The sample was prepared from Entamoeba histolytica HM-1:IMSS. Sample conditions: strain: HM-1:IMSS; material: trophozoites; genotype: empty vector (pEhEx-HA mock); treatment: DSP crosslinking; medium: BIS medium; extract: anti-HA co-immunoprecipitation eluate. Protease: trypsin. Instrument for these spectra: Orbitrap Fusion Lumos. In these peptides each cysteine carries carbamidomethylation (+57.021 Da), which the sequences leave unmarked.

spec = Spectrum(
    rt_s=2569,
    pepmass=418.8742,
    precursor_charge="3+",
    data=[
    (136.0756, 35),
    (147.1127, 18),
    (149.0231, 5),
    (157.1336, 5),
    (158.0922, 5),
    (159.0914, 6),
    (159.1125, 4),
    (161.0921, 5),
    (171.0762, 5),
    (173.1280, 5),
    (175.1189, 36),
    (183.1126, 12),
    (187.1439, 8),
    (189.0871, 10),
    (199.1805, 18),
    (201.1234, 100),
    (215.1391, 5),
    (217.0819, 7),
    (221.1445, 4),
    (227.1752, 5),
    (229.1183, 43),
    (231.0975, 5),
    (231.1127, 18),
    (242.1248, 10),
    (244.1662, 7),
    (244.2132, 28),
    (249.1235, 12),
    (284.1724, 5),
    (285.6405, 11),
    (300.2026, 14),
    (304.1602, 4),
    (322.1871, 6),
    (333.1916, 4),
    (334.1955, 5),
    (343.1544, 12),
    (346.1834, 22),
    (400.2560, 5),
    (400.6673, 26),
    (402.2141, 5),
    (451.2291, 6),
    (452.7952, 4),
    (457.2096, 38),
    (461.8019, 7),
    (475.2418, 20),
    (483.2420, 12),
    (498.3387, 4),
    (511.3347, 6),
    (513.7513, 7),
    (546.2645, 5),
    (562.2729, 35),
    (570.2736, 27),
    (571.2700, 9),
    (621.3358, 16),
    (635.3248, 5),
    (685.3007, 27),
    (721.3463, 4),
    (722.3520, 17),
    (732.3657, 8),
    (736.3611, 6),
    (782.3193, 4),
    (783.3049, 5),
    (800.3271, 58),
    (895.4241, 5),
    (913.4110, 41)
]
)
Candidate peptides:
* IDILDDSHGNR (0.99)
Elemental formula: C51H83N17O20; Error: +0.6 ppm; Explained intensity: 56%; From protein: Uncharacterized protein (EHI_035730, B1N2Z1); Observed mass: 1253.601 Da
Ions assigned:
158.0922,y1-NH3+
175.1189,y1+
199.1805,IL-CO internal
201.1234,a2+
227.1752,IL internal
229.1183,b2+
242.1248,y4++
285.6405,y5++
343.1544,y6++
346.1834,y3+
400.6673,y7++
457.2096,y8++
483.2420,y4+
513.7513,y9++
570.2736,y5+
571.2700,y10++
685.3007,y6+
782.3193,y7-H2O+
783.3049,y7-NH3+
800.3271,y7+
913.4110,y8+